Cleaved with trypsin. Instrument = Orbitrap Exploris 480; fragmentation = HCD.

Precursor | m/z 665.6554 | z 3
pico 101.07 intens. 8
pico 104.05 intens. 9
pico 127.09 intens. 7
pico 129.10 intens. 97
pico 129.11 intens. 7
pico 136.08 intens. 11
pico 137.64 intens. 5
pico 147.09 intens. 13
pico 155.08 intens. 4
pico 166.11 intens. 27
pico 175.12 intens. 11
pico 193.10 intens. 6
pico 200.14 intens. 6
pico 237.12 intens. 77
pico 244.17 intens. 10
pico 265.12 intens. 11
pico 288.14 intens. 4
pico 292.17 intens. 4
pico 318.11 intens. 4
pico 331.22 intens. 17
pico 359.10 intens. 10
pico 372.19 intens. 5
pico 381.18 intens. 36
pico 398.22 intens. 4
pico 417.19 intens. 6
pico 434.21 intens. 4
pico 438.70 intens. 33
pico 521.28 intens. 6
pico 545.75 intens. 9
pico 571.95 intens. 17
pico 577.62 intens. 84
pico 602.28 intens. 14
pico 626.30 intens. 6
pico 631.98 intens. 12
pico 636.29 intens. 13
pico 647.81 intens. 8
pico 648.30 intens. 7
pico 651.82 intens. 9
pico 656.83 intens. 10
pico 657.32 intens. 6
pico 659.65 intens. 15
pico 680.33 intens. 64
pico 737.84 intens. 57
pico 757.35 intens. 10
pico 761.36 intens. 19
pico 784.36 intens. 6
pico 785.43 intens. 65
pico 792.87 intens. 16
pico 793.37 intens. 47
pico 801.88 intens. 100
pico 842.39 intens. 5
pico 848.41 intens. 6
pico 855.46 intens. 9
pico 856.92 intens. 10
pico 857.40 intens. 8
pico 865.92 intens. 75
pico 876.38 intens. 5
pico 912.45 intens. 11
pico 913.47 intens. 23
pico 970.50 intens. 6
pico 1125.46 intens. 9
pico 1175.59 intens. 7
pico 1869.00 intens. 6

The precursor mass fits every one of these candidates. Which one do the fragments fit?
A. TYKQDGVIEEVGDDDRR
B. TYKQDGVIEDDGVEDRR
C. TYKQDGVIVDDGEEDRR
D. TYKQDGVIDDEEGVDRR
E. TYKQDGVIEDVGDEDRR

Choice C (TYKQDGVIVDDGEEDRR). Series b and y, matched ions: 13 for A, 13 for B, 16 for C, 13 for D and 13 for E.

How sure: very strong
Fragment ions: 101.07 [imm. Q], 129.11 [imm. R], 136.08 [imm. Y], 166.11 [y2^2], 175.12 [y1], 237.12 [a2], 265.12 [b2], 292.17 [YK internal], 331.22 [y2], 372.19 [KQD internal], 381.18 [y6^2], 438.70 [y7^2], 521.28 [b4], 545.75 [y9^2], 577.62 [y15^3], 602.28 [y10^2], 651.82 [y11^2], 659.65 [precursor-H2O^3], 680.33 [y12^2], 737.84 [y13^2], 761.36 [y6], 792.87 [y14-H2O^2], 793.37 [y14-NH3^2], 801.88 [y14^2], 856.92 [y15-H2O^2], 857.40 [y15-NH3^2], 865.92 [y15^2], 876.38 [y7]